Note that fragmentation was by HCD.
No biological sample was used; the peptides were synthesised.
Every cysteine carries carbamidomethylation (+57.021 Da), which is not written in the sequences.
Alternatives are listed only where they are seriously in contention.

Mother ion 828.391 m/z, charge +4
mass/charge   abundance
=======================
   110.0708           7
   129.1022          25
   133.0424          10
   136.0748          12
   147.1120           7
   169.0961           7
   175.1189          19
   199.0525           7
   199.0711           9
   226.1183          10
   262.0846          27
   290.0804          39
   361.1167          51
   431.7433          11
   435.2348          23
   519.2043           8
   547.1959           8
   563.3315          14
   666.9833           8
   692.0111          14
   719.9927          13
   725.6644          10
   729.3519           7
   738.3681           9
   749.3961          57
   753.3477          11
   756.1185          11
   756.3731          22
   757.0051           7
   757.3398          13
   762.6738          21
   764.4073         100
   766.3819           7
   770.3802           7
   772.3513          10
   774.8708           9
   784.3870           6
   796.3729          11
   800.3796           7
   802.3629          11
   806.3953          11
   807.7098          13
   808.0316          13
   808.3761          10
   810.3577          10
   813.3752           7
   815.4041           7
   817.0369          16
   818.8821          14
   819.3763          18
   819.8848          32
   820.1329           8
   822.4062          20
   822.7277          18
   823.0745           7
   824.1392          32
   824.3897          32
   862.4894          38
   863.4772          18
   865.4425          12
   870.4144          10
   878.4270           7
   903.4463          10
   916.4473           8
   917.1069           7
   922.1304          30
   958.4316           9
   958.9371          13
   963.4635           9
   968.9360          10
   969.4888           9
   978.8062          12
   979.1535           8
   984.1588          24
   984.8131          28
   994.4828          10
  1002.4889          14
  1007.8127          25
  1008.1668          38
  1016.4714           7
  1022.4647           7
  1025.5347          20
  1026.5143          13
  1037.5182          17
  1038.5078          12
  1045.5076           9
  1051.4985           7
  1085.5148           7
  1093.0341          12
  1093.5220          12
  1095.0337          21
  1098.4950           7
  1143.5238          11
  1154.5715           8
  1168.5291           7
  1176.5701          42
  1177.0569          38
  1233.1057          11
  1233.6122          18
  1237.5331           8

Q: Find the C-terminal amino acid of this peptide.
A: Arginine, i.e. R.

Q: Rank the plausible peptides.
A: CEAWGNKLYDSSNRPHQNQYLGEKPYR [0.99]

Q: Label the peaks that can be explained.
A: y1 +R at 175.1189, y3 +PY at 435.2348, y4 +K at 563.3315, y6 +GE at 749.3961, y7 +L at 862.4894, y7++ at 431.7433, y8 +Y at 1025.5347, y13++ at 815.4041, y17++ at 1037.5182, y17+++ at 692.0111, y18++ +D at 1095.0337, y19++ +Y at 1176.5701, y20++ +L at 1233.1057, y20+++ at 822.4062, y23+++ +GNK at 922.1304, y24+++ +W at 984.1588, y24++++ at 738.3681, y25+++ +A at 1007.8127, b2 +CE at 290.0804, b3 +A at 361.1167, b4 +W at 547.1959, b10 at 1237.5331, b16++ at 958.4316, b17++ +Q at 1022.4647, b18+++ +N at 719.9927, b19++ +Q at 1143.5238, b19+++ at 762.6738, b20+++ +Y at 817.0369, y13-H2O++ at 806.3953, a1 at 133.0424, a2 at 262.0846, a4 at 519.2043, p-NH3++++ at 824.1392, imm(H) at 110.0708, imm(Y) at 136.0748, p-NH3++++ iso1 at 824.3897, b16++ iso1 at 958.9371, y20++ iso1 at 1233.6122